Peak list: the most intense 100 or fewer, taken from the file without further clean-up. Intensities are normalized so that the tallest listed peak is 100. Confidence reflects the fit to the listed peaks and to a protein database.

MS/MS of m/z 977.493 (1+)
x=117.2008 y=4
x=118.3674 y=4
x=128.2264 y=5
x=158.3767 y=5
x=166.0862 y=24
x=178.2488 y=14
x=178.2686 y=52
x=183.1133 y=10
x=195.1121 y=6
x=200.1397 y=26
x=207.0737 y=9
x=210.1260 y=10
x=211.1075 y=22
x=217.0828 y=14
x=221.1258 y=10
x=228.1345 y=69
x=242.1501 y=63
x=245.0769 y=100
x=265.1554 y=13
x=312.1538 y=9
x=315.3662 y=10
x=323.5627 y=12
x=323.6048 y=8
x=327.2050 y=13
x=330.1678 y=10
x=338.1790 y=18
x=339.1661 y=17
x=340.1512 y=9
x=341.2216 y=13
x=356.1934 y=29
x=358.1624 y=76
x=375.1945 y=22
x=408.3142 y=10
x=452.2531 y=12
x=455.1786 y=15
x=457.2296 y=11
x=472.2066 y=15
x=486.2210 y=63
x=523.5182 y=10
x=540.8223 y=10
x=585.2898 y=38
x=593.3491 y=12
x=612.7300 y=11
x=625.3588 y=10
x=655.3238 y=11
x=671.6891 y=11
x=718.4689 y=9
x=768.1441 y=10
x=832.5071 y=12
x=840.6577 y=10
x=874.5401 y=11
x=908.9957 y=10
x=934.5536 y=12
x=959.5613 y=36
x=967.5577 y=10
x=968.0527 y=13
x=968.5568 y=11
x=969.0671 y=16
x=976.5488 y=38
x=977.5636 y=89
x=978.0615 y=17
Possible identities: {"DEIQVQVF": "near certain, 99%"}
Mods: none; Molecular formula: C44H68N10O15; Theoretical neutral mass: 976.4866 Da; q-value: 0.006; Precursor neutral mass: 976.486 Da
Peak assignments: y1 = 166.0862; y2 = 265.1554; b2 = 245.0769; b3 = 358.1624; b4 = 486.2210; b5 = 585.2898; a2 = 217.0828; a3 = 330.1678; internal VQV = 327.2050; internal IQV = 341.2216; internal QVQ = 356.1934

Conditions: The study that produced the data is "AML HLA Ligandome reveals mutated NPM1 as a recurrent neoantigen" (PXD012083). Organism of origin: Homo sapiens. Recorded for this sample: clinical group: acute myeloid leukemia; extract: HLA-bound peptides (immunoprecipitation). The peptides were analyzed without enzymatic digestion. Fragmentation was carried out by HCD.